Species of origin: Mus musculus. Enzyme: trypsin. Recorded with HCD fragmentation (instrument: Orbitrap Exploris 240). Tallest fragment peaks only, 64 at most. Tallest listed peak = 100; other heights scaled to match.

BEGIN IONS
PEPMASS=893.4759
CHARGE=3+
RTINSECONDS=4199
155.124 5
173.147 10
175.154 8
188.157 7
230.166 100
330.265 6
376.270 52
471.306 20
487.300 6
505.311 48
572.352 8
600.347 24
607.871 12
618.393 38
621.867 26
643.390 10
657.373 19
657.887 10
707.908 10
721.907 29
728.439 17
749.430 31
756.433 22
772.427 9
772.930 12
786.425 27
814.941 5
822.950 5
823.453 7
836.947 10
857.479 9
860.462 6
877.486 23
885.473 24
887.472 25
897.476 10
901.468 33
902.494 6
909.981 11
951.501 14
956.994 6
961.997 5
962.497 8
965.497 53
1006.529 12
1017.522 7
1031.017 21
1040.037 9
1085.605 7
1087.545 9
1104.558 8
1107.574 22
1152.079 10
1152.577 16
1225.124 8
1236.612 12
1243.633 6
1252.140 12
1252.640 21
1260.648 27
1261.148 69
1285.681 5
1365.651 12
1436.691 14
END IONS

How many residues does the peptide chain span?
Residue count: 17.

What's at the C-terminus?
Lysine, i.e. K.

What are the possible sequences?
(ac)-AK(tmt)EGVEK(tmt)AEETEQMIEK(tmt)
Certainty: very high

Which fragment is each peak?
230.17  whole tag
965.50  b13++
376.27  y1+
505.31  y2+
618.39  y3+
901.47  b12++
749.43  y4+
721.91  b9++
786.43  b10++
621.87  b7++
887.47  precursor-H2O+++
885.47  b6+
600.35  b3+
877.49  y5+
756.43  b5+
1107.57  y7+
1031.02  b14++
471.31  b2+
728.44  a5+
1152.58  b16++ 13C
1436.69  y10+
1365.65  y9+
1006.53  y6+
1236.61  y8+
836.95  b11++
1152.08  b16++
897.48  y11++
643.39  int K(tmt)EGV
1040.04  y14++
857.48  a6+
572.35  a3+
962.50  y12++ 13C
1104.56  y15++
860.46  y5-NH3+
487.30  y2-H2O+
962.00  y12++

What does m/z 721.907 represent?
mz=721.907; ion=b9++; description=the first 9 residues (AKEGVEKAE), charge 2+

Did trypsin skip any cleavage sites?
The number of missed sites is 2: after K2 and K7.

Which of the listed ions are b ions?
b2, b3, b5, b6, b7, b9, b10, b11, b12, b13, b14 and b16.

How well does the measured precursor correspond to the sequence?
We calculate m/z 893.4890, so the error is -14.7 ppm.